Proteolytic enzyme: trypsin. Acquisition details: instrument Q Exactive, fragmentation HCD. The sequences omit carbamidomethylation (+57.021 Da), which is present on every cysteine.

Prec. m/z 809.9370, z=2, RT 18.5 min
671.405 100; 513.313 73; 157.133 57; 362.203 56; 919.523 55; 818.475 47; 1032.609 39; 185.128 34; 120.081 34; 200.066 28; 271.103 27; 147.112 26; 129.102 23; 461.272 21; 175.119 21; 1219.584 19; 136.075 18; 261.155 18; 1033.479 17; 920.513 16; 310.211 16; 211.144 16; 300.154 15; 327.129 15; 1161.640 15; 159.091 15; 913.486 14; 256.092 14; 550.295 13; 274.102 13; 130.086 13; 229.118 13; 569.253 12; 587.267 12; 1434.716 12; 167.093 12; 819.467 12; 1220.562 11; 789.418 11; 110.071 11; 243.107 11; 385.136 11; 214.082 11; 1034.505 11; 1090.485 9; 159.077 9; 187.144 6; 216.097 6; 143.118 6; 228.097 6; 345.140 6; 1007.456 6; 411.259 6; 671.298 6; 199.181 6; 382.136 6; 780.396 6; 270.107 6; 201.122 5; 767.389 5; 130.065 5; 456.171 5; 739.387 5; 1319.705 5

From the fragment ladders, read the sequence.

The neutral mass of the precursor (m/z 809.9370, 2+) is 1617.859 Da.

y series, C-terminal end first, starting from the mass of water plus a proton (19.018):
y1 147.112: +128.094 = K
y2 261.155: +114.043 = N
y3 362.203: +101.048 = T
y4 461.272: +99.069 = V
y6 671.405: +210.133 = a gap that could be L/I + P
y7 818.475: +147.070 = F
y8 919.523: +101.048 = T
y9 1032.609: +113.086 = L/I
y10 1161.640: +129.031 = E
y12 1319.705: +158.065 = a gap that could be A + S, or G + T
From: last y ion; to: whole peptide (MH+); difference: 299.16 = a gap that could be L/I + W

Stepping through the b ions from the N-terminus, beginning from a proton (1.007):
b2 185.128: +184.121 = a gap that could be A + L/I
b3 300.154: +115.026 = D
b ion 587.267: +287.113 = a gap that could be T + W

Partial sequence: <gap 184.121>D<gap 158.065>ELTF<gap 210.133>VTNK. L = Leu or Ile.

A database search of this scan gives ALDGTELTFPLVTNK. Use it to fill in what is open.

184.121 Da is AL, whose residues add up to 184.121.
158.065 Da is GT, whose residues add up to 158.069.
210.133 Da is PL, whose residues add up to 210.137.
Calculated mass 1617.861 Da; observed 1617.859 Da.

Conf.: 0.99
Identified fragments: 120.081 Imm-F | 129.102 y1-H2O | 130.086 y1-NH3 | 147.112 y1 | 157.133 a2 | 159.077 int(GT) | 185.128 b2 | 201.122 int(VT) | 211.144 int(PL) | 216.097 int(TN) | 229.118 int(LD) | 256.092 int(DGT-H2O) | 261.155 y2 | 274.102 int(DGT) | 300.154 b3 | 310.211 int(PLV) | 362.203 y3 | 411.259 int(PLVT) | 461.272 y4 | 569.253 b6-H2O | 587.267 b6 | 671.405 y6 | 818.475 y7 | 919.523 y8 | 1032.609 y9 | 1161.640 y10 | 1319.705 y12